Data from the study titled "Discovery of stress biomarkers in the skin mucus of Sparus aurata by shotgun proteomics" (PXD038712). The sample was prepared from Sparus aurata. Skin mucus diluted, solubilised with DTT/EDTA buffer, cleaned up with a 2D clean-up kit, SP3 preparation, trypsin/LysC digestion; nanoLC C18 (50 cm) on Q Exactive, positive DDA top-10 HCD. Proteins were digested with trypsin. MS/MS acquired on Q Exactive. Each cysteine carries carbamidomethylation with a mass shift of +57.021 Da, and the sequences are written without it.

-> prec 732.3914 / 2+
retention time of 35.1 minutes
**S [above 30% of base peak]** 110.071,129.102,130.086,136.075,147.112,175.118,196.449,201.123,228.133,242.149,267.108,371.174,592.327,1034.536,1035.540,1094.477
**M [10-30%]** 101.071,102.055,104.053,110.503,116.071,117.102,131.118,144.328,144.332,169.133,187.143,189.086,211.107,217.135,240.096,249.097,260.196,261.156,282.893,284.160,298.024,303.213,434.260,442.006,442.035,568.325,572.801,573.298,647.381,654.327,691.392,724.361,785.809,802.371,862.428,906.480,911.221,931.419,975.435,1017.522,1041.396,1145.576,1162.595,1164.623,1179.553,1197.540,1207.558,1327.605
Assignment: STIQQNTVGTSSLK
Certainty: 0.99
Modifications: none
Calculated monoisotopic mass: 1462.7627 Da
Error: +3.8 ppm
Matched intensity: 35%
Protein: Zinc finger protein 451 (znf451, A0A671WWL6)
Position in protein: 561-574
Species: Sparus aurata
Order taken from the database: S1-T2, N6-T7, G9-T10
Explained peaks: immonium Q (101.071), y1-H2O (129.102), y1-NH3 (130.086), y1 (147.112), b2 (189.086), y2 (260.196), b3-H2O (284.160), y4 (434.260), y11-H2O++ (572.801), y11-NH3++ (573.298), y6 (592.327), b6-H2O (654.327), y7 (691.392), y9 (906.480), y10-NH3 (1017.522), y10 (1034.536), y10 iso1 (1035.540), y11-NH3 (1145.576), y11 (1162.595)